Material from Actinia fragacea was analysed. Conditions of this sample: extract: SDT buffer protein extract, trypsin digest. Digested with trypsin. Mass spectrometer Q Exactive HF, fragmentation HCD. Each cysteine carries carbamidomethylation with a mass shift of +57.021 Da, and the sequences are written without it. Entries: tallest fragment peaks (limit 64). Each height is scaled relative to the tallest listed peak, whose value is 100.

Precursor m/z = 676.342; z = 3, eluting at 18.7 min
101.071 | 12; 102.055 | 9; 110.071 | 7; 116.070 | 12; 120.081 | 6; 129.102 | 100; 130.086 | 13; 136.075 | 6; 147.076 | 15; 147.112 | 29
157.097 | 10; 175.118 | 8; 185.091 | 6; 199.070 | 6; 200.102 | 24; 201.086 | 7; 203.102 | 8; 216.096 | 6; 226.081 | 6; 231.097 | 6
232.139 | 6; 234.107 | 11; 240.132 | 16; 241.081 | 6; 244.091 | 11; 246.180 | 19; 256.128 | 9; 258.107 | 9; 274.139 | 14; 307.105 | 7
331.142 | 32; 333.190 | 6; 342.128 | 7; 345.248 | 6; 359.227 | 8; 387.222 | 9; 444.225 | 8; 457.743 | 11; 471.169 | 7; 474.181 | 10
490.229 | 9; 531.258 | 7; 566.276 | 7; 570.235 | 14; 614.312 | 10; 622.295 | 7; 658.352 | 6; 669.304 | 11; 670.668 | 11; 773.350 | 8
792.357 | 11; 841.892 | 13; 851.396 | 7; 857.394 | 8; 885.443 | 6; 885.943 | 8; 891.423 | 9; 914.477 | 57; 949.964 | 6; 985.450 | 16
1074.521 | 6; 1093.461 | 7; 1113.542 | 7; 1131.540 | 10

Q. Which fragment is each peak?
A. 101.071 [imm. Q]; 102.055 [imm. E]; 129.102 [y1-18]; 130.086 [y1-17]; 147.112 [y1]; 240.132 [b2-18]; 246.180 [y2]; 342.128 [int PDE]; 345.248 [y3]; 457.743 [y8^2]; 471.169 [int PDEE]; 570.235 [int PDEEV]; 614.312 [b5]; 669.304 [int PDEEVV]; 670.668 [precursor-17^3]; 792.357 [b13^2]; 841.892 [b14^2]; 857.394 [b7]; 885.443 [y15^2]; 885.943 [y15^2 isotope]; 891.423 [b15^2]; 914.477 [y8]; 949.964 [y16^2]; 985.450 [b8]; 1113.542 [b9]

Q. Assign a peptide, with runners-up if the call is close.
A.
- KENIENEQKPDEEVVVK, 90%